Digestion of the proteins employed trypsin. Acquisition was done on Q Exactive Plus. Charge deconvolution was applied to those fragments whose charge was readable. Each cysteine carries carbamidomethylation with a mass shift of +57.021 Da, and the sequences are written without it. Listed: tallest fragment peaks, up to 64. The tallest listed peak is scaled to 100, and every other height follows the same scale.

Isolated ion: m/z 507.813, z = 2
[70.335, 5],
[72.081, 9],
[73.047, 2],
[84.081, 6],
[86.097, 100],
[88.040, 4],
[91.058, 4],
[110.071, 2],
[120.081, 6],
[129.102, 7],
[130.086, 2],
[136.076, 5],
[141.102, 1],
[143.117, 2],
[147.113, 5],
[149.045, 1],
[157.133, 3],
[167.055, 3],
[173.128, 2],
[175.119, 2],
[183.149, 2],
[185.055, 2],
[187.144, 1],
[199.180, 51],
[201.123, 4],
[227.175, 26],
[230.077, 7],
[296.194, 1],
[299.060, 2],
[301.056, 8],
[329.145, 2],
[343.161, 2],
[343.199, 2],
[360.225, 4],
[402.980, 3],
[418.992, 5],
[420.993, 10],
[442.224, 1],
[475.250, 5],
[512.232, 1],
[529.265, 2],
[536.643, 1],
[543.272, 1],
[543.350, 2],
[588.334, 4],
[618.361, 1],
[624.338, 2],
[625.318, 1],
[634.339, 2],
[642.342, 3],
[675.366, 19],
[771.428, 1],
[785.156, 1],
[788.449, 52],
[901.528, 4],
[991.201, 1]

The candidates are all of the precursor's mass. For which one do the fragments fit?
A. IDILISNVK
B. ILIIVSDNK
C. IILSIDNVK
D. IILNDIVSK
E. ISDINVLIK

The answer is C. b and y ions matched: 3 for A, 5 for B, 8 for C, 5 for D and 5 for E.

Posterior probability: 0.99
Peaks accounted for:
ion	m/z
imm(V)	72.081
imm(K-NH3)	84.081
imm(L/I)	86.097
imm(D)	88.040
y1-H2O	129.102
y1-NH3	130.086
y1	147.113
internal LS-CO	173.128
a2	199.180
internal LS	201.123
b2	227.175
internal DN	230.077
internal DNV	329.145
internal IDN	343.161
y3-NH3	343.199
y3	360.225
y4	475.250
y5	588.334
y6	675.366
y7-NH3	771.428
y7	788.449
y8	901.528